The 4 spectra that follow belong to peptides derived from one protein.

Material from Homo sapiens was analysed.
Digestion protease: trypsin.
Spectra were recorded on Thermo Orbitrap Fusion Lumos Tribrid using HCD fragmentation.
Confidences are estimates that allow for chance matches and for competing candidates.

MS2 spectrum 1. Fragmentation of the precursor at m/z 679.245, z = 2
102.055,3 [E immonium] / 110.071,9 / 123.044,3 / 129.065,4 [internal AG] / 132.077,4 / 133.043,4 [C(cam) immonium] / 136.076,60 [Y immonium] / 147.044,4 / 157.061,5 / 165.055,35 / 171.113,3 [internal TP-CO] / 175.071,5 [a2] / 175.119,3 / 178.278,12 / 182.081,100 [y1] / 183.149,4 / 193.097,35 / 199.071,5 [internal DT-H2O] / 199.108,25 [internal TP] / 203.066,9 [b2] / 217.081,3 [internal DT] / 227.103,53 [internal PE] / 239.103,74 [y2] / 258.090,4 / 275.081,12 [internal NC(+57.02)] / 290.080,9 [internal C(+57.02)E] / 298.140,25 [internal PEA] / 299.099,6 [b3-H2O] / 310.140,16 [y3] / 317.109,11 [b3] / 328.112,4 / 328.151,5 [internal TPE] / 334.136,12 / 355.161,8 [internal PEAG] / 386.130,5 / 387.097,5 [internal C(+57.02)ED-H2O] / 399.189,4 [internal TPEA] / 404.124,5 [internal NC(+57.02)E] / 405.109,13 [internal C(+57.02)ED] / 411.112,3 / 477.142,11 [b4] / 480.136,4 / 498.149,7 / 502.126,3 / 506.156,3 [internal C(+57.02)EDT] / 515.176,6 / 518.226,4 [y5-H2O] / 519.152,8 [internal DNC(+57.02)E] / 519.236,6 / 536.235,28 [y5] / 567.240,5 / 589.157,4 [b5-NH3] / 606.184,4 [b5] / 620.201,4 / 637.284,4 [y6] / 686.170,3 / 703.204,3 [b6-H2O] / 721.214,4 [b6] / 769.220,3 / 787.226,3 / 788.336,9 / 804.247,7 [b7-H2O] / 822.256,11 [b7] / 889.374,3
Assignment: SDNC(+57.02)EDTPEAGY, 0.99

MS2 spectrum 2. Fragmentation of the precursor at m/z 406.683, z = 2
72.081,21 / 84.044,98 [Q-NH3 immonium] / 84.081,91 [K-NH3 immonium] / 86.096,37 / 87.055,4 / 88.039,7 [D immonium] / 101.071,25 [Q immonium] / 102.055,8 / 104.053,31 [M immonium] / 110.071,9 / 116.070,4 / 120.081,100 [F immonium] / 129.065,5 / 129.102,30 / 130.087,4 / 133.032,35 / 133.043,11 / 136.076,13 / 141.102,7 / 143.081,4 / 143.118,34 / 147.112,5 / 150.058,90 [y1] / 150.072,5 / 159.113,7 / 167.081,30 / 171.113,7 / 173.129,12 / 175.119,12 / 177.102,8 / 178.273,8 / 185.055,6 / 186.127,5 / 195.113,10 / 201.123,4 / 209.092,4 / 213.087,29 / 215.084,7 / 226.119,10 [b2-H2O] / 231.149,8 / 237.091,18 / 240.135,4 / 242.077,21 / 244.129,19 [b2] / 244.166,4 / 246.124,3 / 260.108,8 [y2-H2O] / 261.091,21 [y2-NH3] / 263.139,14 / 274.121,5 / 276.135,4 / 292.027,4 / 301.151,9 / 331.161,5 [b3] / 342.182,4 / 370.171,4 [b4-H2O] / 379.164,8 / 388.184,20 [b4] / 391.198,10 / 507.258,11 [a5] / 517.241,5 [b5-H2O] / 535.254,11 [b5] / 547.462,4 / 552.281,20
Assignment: KDSGFQM, 0.95

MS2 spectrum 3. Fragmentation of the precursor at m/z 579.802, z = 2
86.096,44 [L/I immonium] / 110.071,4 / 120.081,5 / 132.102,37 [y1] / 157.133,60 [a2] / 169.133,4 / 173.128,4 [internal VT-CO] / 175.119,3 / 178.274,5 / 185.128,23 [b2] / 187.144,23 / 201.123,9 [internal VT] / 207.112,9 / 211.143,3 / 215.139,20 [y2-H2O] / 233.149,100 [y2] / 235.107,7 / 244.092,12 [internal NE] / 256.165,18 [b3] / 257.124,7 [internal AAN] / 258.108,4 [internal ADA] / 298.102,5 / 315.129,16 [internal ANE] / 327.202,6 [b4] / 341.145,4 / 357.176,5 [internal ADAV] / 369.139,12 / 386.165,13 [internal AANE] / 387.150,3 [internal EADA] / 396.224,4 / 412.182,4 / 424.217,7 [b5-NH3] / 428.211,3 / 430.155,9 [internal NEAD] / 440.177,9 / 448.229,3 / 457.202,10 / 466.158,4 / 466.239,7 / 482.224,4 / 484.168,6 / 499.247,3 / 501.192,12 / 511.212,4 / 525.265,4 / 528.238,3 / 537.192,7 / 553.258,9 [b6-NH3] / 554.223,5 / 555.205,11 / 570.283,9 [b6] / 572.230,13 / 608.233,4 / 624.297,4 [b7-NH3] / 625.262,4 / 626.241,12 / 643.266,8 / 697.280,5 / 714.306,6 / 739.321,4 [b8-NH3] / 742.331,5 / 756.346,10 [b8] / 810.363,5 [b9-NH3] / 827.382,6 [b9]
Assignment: AIAANEADAVTL, 0.99

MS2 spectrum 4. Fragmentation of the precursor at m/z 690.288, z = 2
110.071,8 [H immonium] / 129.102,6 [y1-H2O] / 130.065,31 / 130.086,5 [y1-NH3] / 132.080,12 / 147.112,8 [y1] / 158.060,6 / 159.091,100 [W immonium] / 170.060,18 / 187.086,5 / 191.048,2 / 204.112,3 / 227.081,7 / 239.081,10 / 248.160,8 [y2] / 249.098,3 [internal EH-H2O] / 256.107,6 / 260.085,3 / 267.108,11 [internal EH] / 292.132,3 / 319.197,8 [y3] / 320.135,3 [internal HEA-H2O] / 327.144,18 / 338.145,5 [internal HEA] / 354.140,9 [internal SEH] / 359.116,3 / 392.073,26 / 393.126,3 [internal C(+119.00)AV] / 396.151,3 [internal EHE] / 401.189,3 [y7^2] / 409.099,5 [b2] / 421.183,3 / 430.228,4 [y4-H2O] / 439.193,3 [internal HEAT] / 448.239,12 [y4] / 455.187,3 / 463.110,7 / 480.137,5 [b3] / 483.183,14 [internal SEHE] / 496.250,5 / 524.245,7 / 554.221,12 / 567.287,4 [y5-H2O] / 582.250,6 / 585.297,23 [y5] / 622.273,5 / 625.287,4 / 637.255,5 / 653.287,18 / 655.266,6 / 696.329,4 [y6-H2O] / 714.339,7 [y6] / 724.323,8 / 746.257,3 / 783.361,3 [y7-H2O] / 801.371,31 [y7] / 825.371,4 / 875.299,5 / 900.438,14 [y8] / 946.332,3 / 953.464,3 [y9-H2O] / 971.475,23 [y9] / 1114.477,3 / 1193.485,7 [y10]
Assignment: WC(+119.00)AVSEHEATK, 0.90

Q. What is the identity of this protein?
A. Serotransferrin (TF, P02787).

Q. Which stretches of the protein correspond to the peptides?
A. WCAVSEHEATK (27-37), AIAANEADAVTL (70-81), KDSGFQM (122-128), SDNCEDTPEAGY (434-445).

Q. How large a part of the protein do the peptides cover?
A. 42 of 698 amino acid residues (6%).